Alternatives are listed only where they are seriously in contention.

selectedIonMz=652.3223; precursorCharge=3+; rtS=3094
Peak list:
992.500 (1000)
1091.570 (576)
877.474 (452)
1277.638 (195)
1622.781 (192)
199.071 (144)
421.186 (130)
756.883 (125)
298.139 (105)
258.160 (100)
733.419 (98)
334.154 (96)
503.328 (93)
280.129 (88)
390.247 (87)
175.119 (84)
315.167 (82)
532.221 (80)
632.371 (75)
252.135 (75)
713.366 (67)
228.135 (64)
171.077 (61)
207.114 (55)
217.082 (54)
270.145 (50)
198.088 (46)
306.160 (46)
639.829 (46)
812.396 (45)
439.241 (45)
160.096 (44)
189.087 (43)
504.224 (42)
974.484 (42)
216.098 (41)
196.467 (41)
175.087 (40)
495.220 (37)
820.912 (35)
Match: ESVQSFWVN(deam)GSTEISKR
Conf.: confident, 99%
Competing matches: none found
Monoisotopic mass: 1953.9432 Da; Mass error: +0.9 ppm; Share of listed intensity explained: 79%; Backbone bonds with an ion: 10 of 16; Protein match: Uncharacterized protein (SMACR_05066, A0A8S8ZZA4); Location: 6-22; Species: Sordaria macrospora; Measured neutral mass: 1953.945 Da
Fragment ions: 992.500 y_9, 1091.570 y_10, 877.474 y_8, 1277.638 y_11, 1622.781 y_14-NH3, 199.071 b_2-H2O, 421.186 internal SFW, 298.139 b_3-H2O, 733.419 y_6, 334.154 internal FW, 503.328 y_4, 390.247 y_3, 175.119 y_1, 315.167 internal SVQ, 632.371 y_5, 228.135 internal VQ, 217.082 b_2, 198.088 internal QS-H2O, 306.160 internal FW-CO, 439.241 y_8++, 189.087 a_2, 974.484 y_9-H2O, 216.098 internal QS

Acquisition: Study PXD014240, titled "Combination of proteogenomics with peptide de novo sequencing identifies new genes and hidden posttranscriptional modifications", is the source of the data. The sample was sourced from Sordaria macrospora. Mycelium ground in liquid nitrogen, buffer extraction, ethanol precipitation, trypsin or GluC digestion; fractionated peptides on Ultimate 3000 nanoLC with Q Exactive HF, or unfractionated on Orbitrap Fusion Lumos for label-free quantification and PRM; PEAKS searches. Conditions of this sample: strain: R19027 (wild type); genotype: wild type; genome: PRJNA391581; material: mycelium; time: 7 days; medium: BMM liquid medium; method: trypsin digestion, pH 8. Protein digestion was performed with trypsin.